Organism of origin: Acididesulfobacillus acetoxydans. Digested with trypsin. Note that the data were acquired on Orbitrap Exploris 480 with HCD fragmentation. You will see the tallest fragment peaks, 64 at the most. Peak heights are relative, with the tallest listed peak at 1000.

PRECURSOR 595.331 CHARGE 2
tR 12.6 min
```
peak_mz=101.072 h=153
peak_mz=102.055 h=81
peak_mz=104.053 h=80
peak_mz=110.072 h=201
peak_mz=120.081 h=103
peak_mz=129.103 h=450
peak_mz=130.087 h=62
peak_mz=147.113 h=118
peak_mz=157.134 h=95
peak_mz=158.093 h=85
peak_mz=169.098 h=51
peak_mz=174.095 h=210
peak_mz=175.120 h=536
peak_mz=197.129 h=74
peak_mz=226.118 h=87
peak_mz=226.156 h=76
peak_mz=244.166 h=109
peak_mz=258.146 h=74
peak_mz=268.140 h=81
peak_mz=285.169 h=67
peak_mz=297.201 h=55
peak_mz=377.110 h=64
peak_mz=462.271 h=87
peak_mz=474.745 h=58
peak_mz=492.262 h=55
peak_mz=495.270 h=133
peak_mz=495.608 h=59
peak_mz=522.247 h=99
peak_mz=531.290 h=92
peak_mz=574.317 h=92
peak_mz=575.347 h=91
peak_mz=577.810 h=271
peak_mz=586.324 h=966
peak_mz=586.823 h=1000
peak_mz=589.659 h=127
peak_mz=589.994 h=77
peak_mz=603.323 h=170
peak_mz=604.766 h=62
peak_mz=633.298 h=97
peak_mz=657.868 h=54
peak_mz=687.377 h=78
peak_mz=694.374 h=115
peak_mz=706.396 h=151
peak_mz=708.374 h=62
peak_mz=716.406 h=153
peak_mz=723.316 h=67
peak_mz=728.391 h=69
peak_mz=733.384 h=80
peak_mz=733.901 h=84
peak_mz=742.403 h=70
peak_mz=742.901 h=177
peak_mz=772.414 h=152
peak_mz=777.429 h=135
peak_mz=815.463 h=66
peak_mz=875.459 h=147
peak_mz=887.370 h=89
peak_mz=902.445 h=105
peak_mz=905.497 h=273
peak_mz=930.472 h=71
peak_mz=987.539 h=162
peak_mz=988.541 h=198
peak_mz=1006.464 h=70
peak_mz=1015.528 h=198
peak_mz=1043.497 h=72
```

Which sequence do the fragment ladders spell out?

Converting the precursor at m/z 595.331 (2+) to neutral mass gives 1188.647 Da.

y ladder, starting at 19.018 for water plus a proton, read from the C-terminus:
y1 175.120: +156.102 = R
y(n) 462.271: +287.151 = a gap, perhaps M + R
y(n) 575.347: +113.076 = L/I
y(n) 706.396: +131.049 = M
y(n) 777.429: +71.033 = A
y(n) 905.497: +128.068 = Q
From the last y ion up to MH+: 284.16 = a gap, perhaps Q + R

b series, read from the N-terminus, beginning at a proton (1.007):
b2 285.169: +284.162 = a gap, perhaps Q + R
b(n) 728.391: +443.222 = a stretch that the mass alone does not identify
b(n) 902.445: +174.054 = a gap, perhaps A + C, or S + S
b(n) 1015.528: +113.083 = L/I
Last b -> MH+ - H2O (whole peptide): 156.12 = R

Partial sequence: {284.162}QAML{174.054}LR. Mass does not tell L from I, so L stands for either.

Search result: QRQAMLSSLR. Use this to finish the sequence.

284.162: QR, 284.160 by calculation
174.054: SS, 174.064 by calculation
Whole peptide: calculated 1188.640 Da, measured 1188.647.

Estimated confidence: 0.99
What each peak is: 101.072 [a1]; 104.053 [imm. M]; 158.093 [y1-NH3]; 175.120 [y1]; 268.140 [b2-NH3]; 285.169 [b2]; 462.271 [y4]; 531.290 [y9²⁺]; 575.347 [y5]; 586.324 [precursor-H2O²⁺]; 586.823 [precursor-NH3²⁺]; 706.396 [y6]; 728.391 [b6]; 777.429 [y7]; 902.445 [b8]; 905.497 [y8]; 987.539 [a9]; 988.541 [a9 iso1]; 1015.528 [b9]